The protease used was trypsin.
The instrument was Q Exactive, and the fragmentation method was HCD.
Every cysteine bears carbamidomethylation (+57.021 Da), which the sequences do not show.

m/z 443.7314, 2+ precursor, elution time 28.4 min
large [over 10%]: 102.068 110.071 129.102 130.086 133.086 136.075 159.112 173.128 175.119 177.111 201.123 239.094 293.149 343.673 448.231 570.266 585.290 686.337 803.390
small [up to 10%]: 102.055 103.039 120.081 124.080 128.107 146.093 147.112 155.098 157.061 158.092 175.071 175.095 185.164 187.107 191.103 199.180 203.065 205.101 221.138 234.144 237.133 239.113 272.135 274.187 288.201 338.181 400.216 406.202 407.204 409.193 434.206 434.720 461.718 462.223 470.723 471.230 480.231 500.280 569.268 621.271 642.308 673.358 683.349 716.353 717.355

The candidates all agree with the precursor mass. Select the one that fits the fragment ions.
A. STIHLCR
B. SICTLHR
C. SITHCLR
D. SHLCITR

C (SITHCLR).

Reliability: high
Matched peaks: imm(H) = 110.07, y1-17 = 158.09, a2 = 173.13, y1 = 175.12, b2 = 201.12, internal-TH = 239.11, y2 = 288.20, y4^2 = 293.15, y5^2 = 343.67, y6^2 = 400.22, parent-18^2 = 434.72, y3 = 448.23, y4 = 585.29, y5 = 686.34